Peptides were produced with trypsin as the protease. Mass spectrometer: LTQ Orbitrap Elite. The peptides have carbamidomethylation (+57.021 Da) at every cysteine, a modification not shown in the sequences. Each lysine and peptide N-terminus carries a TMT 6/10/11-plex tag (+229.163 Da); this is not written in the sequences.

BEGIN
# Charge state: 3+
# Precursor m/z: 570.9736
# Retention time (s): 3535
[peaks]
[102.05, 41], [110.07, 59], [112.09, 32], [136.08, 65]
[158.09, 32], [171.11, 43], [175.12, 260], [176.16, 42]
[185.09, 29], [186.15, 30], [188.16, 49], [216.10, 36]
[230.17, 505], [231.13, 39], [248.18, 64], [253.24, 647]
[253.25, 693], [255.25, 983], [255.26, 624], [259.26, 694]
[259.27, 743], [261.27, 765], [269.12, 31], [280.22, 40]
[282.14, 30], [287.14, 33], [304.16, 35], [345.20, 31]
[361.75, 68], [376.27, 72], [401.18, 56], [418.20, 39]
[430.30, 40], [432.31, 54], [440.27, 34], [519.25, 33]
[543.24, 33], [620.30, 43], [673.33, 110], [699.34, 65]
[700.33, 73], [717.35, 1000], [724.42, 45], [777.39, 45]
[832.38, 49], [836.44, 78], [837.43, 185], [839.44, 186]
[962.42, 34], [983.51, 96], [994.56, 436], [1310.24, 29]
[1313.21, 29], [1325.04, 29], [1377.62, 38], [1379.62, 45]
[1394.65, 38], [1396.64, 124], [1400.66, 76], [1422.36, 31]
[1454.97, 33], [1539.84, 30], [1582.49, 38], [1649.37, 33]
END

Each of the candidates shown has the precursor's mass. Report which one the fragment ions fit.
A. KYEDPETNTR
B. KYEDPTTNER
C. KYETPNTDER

Option B.

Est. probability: 99%
Labelled peaks:
ion	m/z
y1	175.12
y2	304.16
y3	418.20
y4	519.25
y5	620.30
y6	717.35
y7	832.38
b3++	440.27
b4	994.56
y1-NH3	158.09
y2-NH3	287.14
y3-NH3	401.18
y6-H2O	699.34
y6-NH3	700.33
int PTTNE	543.24
E immonium	102.05
R-NH3 immonium	112.09
Y immonium	136.08
whole tag	230.17